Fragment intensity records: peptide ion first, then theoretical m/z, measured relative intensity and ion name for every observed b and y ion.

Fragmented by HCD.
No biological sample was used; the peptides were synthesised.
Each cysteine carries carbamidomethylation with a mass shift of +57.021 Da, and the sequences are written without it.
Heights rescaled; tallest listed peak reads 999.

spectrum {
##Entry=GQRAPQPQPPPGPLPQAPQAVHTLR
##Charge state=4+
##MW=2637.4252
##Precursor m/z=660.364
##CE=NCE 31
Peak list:
175.119 = 91 <y(1)>
255.643 = 15 <b(5)^2+>
263.658 = 40 <y(4)^2+>
288.203 = 18 <y(2)>
313.193 = 22 <y(5)^2+>
348.711 = 19 <y(6)^2+>
368.198 = 305 <b(7)^2+>
389.251 = 35 <y(3)>
432.228 = 35 <b(8)^2+>
461.267 = 259 <y(8)^2+>
480.754 = 381 <b(9)^2+>
496.785 = 47 <y(9)^2+>
510.278 = 53 <b(5)>
526.310 = 92 <y(4)>
527.967 = 42 <y(15)^3+>
529.281 = 117 <b(10)^2+>
560.318 = 559 <y(16)^3+>
592.669 = 57 <y(17)^3+>
606.318 = 49 <b(12)^2+>
609.341 = 166 <y(11)^2+>
625.378 = 58 <y(5)>
638.337 = 89 <b(6)>
654.844 = 24 <b(13)^2+>
696.415 = 67 <y(6)>
711.386 = 152 <b(14)^2+>
714.410 = 27 <y(13)^2+>
735.390 = 437 <b(7)>
784.417 = 31 <b(23)^3+>
791.447 = 257 <y(15)^2+>
839.973 = 999 <y(16)^2+>
859.460 = 42 <b(17)^2+>
863.448 = 92 <b(8)>
888.499 = 49 <y(17)^2+>
921.526 = 244 <y(8)>
960.501 = 353 <b(9)>
992.564 = 69 <y(9)>
1217.675 = 103 <y(11)>
}

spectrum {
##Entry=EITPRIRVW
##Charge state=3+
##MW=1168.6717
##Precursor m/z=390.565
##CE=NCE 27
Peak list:
205.097 = 18 <y(1)>
243.134 = 5 <b(2)>
304.166 = 3 <y(2)>
365.230 = 58 <y(5)^2+>
413.756 = 999 <y(6)^2+>
433.764 = 13 <b(7)^2+>
460.267 = 6 <y(3)>
464.280 = 885 <y(7)^2+>
483.298 = 3 <b(8)^2+>
520.822 = 59 <y(8)^2+>
573.351 = 11 <y(4)>
}

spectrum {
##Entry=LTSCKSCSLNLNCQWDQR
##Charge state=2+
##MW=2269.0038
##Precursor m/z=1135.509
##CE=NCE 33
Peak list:
175.119 = 120 <y(1)>
215.139 = 80 <b(2)>
303.178 = 999 <y(2)>
418.204 = 185 <y(3)>
462.202 = 74 <b(4)>
590.297 = 88 <b(5)>
604.284 = 160 <y(4)>
677.329 = 115 <b(6)>
732.342 = 108 <y(5)>
837.359 = 41 <b(7)>
892.373 = 270 <y(6)>
904.912 = 110 <y(14)^2+>
924.391 = 38 <b(8)>
984.927 = 105 <y(15)^2+>
1006.416 = 379 <y(7)>
1028.443 = 176 <y(16)^2+>
1037.475 = 35 <b(9)>
1078.967 = 40 <y(17)^2+>
1119.500 = 207 <y(8)>
1151.518 = 40 <b(10)>
1233.543 = 264 <y(9)>
1346.627 = 122 <y(10)>
1378.645 = 30 <b(12)>
1433.659 = 154 <y(11)>
1593.690 = 94 <y(12)>
1680.722 = 197 <y(13)>
}

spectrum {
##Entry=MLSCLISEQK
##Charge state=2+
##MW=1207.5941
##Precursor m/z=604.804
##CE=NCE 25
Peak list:
147.113 = 46 <y(1)>
245.132 = 352 <b(2)>
275.171 = 52 <y(2)>
332.164 = 63 <b(3)>
404.214 = 46 <y(3)>
439.226 = 19 <y(7)^2+>
482.742 = 115 <y(8)^2+>
491.246 = 286 <y(4)>
492.194 = 30 <b(4)>
539.284 = 85 <y(9)^2+>
604.330 = 215 <y(5)>
605.279 = 56 <b(5)>
717.414 = 143 <y(6)>
718.363 = 54 <b(6)>
805.395 = 14 <b(7)>
877.445 = 164 <y(7)>
934.437 = 7 <b(8)>
964.477 = 999 <y(8)>
1062.496 = 11 <b(9)>
1077.561 = 117 <y(9)>
}

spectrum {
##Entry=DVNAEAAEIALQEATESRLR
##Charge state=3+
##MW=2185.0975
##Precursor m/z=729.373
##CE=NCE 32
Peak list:
175.119 = 516 <y(1)>
215.103 = 242 <b(2)>
288.203 = 210 <y(2)>
329.146 = 437 <b(3)>
381.217 = 36 <y(6)^2+>
400.183 = 342 <b(4)>
416.735 = 87 <y(7)^2+>
481.257 = 59 <y(8)^2+>
529.225 = 63 <b(5)>
531.336 = 359 <y(4)>
545.286 = 164 <y(9)^2+>
600.262 = 54 <b(6)>
601.828 = 252 <y(10)^2+>
637.347 = 999 <y(11)^2+>
761.426 = 82 <y(6)>
832.464 = 207 <y(7)>
913.426 = 174 <b(9)>
961.506 = 70 <y(8)>
984.463 = 69 <b(10)>
1006.500 = 68 <b(19)^2+>
1089.565 = 72 <y(9)>
}

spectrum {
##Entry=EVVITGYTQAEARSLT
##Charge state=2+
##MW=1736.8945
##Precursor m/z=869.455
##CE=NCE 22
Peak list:
120.066 = 11 <y(1)>
229.118 = 490 <b(2)>
233.150 = 18 <y(2)>
320.182 = 23 <y(3)>
328.187 = 898 <b(3)>
441.271 = 290 <b(4)>
476.283 = 178 <y(4)>
542.318 = 262 <b(5)>
547.320 = 228 <y(5)>
598.799 = 10 <y(11)^2+>
599.340 = 77 <b(6)>
649.323 = 121 <y(12)^2+>
676.362 = 191 <y(6)>
705.865 = 117 <y(13)^2+>
709.867 = 79 <b(13)^2+>
747.400 = 259 <y(7)>
753.383 = 137 <b(14)^2+>
755.399 = 46 <y(14)^2+>
762.403 = 110 <b(7)>
809.925 = 30 <b(15)^2+>
863.451 = 46 <b(8)>
875.458 = 217 <y(8)>
976.506 = 516 <y(9)>
991.509 = 32 <b(9)>
1062.547 = 55 <b(10)>
1139.569 = 262 <y(10)>
1191.589 = 45 <b(11)>
1196.591 = 865 <y(11)>
1262.626 = 17 <b(12)>
1297.638 = 999 <y(12)>
1410.722 = 381 <y(13)>
1418.727 = 70 <b(13)>
1505.759 = 39 <b(14)>
1509.791 = 102 <y(14)>
}

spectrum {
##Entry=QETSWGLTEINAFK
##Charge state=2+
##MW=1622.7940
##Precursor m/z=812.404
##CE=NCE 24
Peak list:
147.113 = 57 <y(1)>
258.108 = 254 <b(2)>
294.181 = 101 <y(2)>
359.156 = 118 <b(3)>
365.218 = 55 <y(3)>
446.188 = 65 <b(4)>
479.261 = 152 <y(4)>
589.814 = 77 <y(10)^2+>
592.345 = 107 <y(5)>
632.267 = 60 <b(5)>
683.854 = 29 <y(12)^2+>
689.289 = 19 <b(6)>
721.388 = 143 <y(6)>
748.375 = 6 <y(13)^2+>
802.373 = 35 <b(7)>
822.436 = 452 <y(7)>
903.421 = 6 <b(8)>
935.520 = 176 <y(8)>
992.541 = 999 <y(9)>
1032.463 = 15 <b(9)>
1145.547 = 6 <b(10)>
1178.620 = 279 <y(10)>
1259.590 = 6 <b(11)>
1265.652 = 175 <y(11)>
1330.627 = 8 <b(12)>
1366.700 = 220 <y(12)>
1495.743 = 9 <y(13)>
}

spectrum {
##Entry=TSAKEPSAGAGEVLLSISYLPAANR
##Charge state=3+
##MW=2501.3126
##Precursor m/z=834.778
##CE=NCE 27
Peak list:
175.119 = 17 <y(1)>
189.087 = 21 <b(2)>
260.124 = 6 <b(3)>
264.648 = 20 <y(5)^2+>
289.162 = 36 <y(2)>
321.190 = 4 <y(6)^2+>
360.199 = 24 <y(3)>
388.219 = 31 <b(4)>
415.206 = 6 <b(9)^2+>
431.236 = 26 <y(4)>
450.725 = 15 <b(10)^2+>
479.235 = 48 <b(11)^2+>
502.780 = 6 <y(9)^2+>
517.262 = 82 <b(5)>
528.289 = 999 <y(5)>
543.757 = 324 <b(12)^2+>
546.296 = 19 <y(10)^2+>
593.291 = 331 <b(13)^2+>
602.838 = 4 <y(11)^2+>
614.314 = 20 <b(6)>
641.373 = 360 <y(6)>
649.833 = 254 <b(14)^2+>
659.380 = 14 <y(12)^2+>
701.346 = 19 <b(7)>
706.375 = 135 <b(15)^2+>
749.891 = 116 <b(16)^2+>
772.384 = 35 <b(8)>
804.436 = 462 <y(7)>
806.433 = 45 <b(17)^2+>
829.405 = 28 <b(9)>
849.949 = 56 <b(18)^2+>
891.468 = 811 <y(8)>
900.442 = 47 <b(10)>
931.481 = 12 <b(19)^2+>
957.464 = 21 <b(11)>
988.023 = 25 <b(20)^2+>
993.536 = 7 <y(20)^2+>
1004.552 = 213 <y(9)>
1086.506 = 93 <b(12)>
1091.584 = 360 <y(10)>
1185.575 = 94 <b(13)>
1204.668 = 125 <y(11)>
1298.659 = 62 <b(14)>
1317.753 = 50 <y(12)>
1411.743 = 18 <b(15)>
1416.821 = 6 <y(13)>
1498.775 = 10 <b(16)>
}

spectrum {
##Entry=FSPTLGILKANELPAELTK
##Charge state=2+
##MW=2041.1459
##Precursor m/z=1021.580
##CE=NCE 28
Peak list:
147.113 = 30 <y(1)>
235.108 = 20 <b(2)>
248.160 = 198 <y(2)>
361.245 = 170 <y(3)>
433.208 = 54 <b(4)>
490.287 = 88 <y(4)>
546.292 = 98 <b(5)>
561.324 = 18 <y(5)>
603.314 = 127 <b(6)>
658.377 = 713 <y(6)>
716.398 = 292 <b(7)>
748.938 = 130 <y(14)^2+>
771.461 = 178 <y(7)>
805.480 = 83 <y(15)^2+>
829.482 = 202 <b(8)>
841.462 = 64 <b(16)^2+>
898.004 = 71 <b(17)^2+>
900.504 = 67 <y(8)>
904.530 = 999 <y(17)^2+>
948.046 = 115 <y(18)^2+>
948.527 = 182 <b(18)^2+>
957.577 = 72 <b(9)>
1014.547 = 208 <y(9)>
1028.614 = 128 <b(10)>
1085.584 = 479 <y(10)>
1142.657 = 65 <b(11)>
1213.679 = 358 <y(11)>
1271.699 = 75 <b(12)>
1326.763 = 369 <y(12)>
1384.783 = 262 <b(13)>
1439.847 = 20 <y(13)>
1496.868 = 229 <y(14)>
1681.916 = 21 <b(16)>
}

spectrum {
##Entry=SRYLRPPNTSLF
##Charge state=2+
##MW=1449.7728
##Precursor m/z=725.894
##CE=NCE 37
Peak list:
166.086 = 333 <y(1)>
244.140 = 456 <b(2)>
279.170 = 283 <y(2)>
407.204 = 76 <b(3)>
492.772 = 144 <b(8)^2+>
520.288 = 239 <b(4)>
543.296 = 102 <b(9)^2+>
586.812 = 390 <b(10)^2+>
643.354 = 335 <b(11)^2+>
676.389 = 403 <b(5)>
678.346 = 131 <y(6)>
682.378 = 99 <y(11)^2+>
775.398 = 999 <y(7)>
870.494 = 80 <b(7)>
931.500 = 220 <y(8)>
1044.584 = 282 <y(9)>
1207.647 = 831 <y(10)>
}

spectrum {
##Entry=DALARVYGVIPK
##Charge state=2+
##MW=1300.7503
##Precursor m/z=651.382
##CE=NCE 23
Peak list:
147.113 = 19 <y(1)>
187.071 = 5 <b(2)>
244.166 = 999 <y(2)>
300.155 = 7 <b(3)>
357.250 = 85 <y(3)>
473.261 = 31 <b(9)^2+>
513.340 = 9 <y(5)>
529.803 = 19 <b(10)^2+>
593.869 = 187 <y(11)^2+>
626.362 = 7 <b(6)>
846.447 = 21 <b(8)>
945.515 = 203 <b(9)>
1058.599 = 925 <b(10)>
}

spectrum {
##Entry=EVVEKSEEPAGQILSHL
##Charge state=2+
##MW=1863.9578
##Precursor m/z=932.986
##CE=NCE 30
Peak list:
229.118 = 668 <b(2)>
269.161 = 448 <y(2)>
328.187 = 210 <b(3)>
356.193 = 388 <y(3)>
457.229 = 179 <b(4)>
469.277 = 211 <y(4)>
582.361 = 164 <y(5)>
672.356 = 201 <b(6)>
704.875 = 240 <y(13)^2+>
801.399 = 281 <b(7)>
818.931 = 190 <y(15)^2+>
867.439 = 180 <b(16)^2+>
930.441 = 373 <b(8)>
935.531 = 999 <y(9)>
1064.573 = 161 <y(10)>
1280.648 = 650 <y(12)>
}

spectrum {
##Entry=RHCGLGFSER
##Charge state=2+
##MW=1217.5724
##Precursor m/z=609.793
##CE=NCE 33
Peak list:
175.119 = 999 <y(1)>
294.167 = 74 <b(2)>
304.162 = 50 <y(2)>
312.655 = 28 <b(5)^2+>
341.166 = 79 <b(6)^2+>
391.194 = 42 <y(3)>
414.700 = 71 <b(7)^2+>
454.198 = 49 <b(3)>
458.216 = 73 <b(8)^2+>
511.219 = 37 <b(4)>
522.738 = 50 <b(9)^2+>
531.743 = 338 <y(9)^2+>
595.283 = 143 <y(5)>
624.303 = 107 <b(5)>
681.325 = 149 <b(6)>
708.367 = 51 <y(6)>
765.389 = 179 <y(7)>
828.393 = 174 <b(7)>
915.425 = 69 <b(8)>
925.420 = 327 <y(8)>
1044.468 = 424 <b(9)>
1062.479 = 615 <y(9)>
}